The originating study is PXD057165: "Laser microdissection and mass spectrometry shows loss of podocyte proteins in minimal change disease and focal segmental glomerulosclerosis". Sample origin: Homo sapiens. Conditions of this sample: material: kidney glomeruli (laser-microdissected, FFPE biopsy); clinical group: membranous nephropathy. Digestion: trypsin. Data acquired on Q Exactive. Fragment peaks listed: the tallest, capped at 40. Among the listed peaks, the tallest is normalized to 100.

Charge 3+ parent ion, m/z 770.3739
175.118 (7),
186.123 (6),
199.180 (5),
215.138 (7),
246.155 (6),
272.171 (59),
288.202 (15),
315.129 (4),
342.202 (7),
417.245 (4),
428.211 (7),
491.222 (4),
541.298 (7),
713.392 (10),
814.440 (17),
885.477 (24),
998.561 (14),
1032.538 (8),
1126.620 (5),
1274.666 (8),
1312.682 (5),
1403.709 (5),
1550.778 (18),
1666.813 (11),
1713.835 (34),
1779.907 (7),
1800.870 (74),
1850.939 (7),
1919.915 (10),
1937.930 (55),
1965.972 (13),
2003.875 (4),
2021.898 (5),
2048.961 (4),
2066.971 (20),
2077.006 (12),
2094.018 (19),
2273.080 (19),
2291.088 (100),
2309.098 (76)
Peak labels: 175.118 y1, 288.202 y2, 417.245 y3, 1032.538 y9, 1274.666 y11, 1403.709 y12, 1550.778 y13, 1713.835 y14, 1800.870 y15, 1937.930 y16, 2066.971 y17, 2021.898 b17, 1919.915 y16-18, 2048.961 y17-18, 491.222 b4-18, 2003.875 b17-18, 215.138 a2, 2309.098 precursor
Likeliest peptide: ELEHSYFELESSGLRDEIR 99%
Calculated monoisotopic mass: 2308.0972 Da | Precursor error: +1.2 ppm | Matched intensity: 50% | Cleavages seen: 11 of 18 | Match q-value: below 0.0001 | Stretches of unproven order: E1-L2, L9-E10, S11-D16